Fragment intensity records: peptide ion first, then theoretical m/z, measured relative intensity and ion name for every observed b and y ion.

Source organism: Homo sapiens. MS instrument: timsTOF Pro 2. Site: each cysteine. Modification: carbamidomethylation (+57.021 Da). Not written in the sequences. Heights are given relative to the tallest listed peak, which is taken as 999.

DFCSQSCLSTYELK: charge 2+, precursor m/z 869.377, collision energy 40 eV
263.10|267 b2
389.24|358 y3
423.13|786 b3
510.17|194 b4
552.30|999 y4
638.22|255 b5
653.35|340 y5
725.26|140 b6
740.38|729 y6
853.47|340 y7
885.29|358 b7
998.37|501 b8
1013.50|36 y8
1085.40|203 b9
1100.53|450 y9
1228.59|176 y10
1315.62|343 y11
1475.65|121 y12

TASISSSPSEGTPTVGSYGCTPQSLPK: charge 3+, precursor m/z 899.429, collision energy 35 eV
335.20|757 y6++
444.28|606 y4
465.74|999 y8++
494.25|902 y9++
547.27|504 b6
575.78|960 y10++
634.30|640 b7
647.81|844 y12++
669.39|490 y6
697.34|892 y13++
731.36|635 b8
796.39|951 y15++
846.92|102 y16++
930.47|727 y8
987.49|504 y9
1031.99|912 y20++
1105.50|708 b12
1119.02|621 y22++
1150.56|553 y10
1162.54|786 y23++
1219.08|543 y24++
1294.61|344 y12
1303.60|213 b14
1494.73|451 y14
1591.78|267 y15

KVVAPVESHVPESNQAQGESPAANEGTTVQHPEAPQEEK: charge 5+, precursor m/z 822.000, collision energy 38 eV
474.27|655 b9++
523.80|825 b10++
532.75|931 y9++
596.78|667 y10++
630.31|421 y5
646.32|761 y11++
680.37|952 b13++
701.35|548 y6
723.44|544 b7
775.88|999 y14++
810.47|468 b8
840.40|578 y15++
897.42|838 y16++
927.44|336 y8
932.94|536 y17++
947.53|230 b9
968.46|366 y18++
1016.98|744 y19++
1060.50|620 y20++
1192.56|119 y10
1291.63|255 y11

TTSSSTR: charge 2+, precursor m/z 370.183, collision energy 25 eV
276.17|173 y2
363.20|271 y3
450.23|229 y4
537.26|999 y5
638.31|311 y6

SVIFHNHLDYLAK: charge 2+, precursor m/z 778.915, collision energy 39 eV
300.19|758 b3
331.23|915 y3
494.30|645 y4
584.32|999 b5
609.32|477 y5
698.36|662 b6
722.41|674 y6
835.42|460 b7
859.47|309 y7
948.51|427 b8
973.51|819 y8
1063.53|517 b9
1110.57|606 y9
1226.60|618 b10
1257.64|404 y10
1339.68|505 b11

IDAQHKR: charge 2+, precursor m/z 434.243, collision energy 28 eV
303.21|442 y2
440.27|268 y3
565.27|378 b5
568.33|365 y4
639.37|313 y5
693.37|203 b6
754.40|999 y6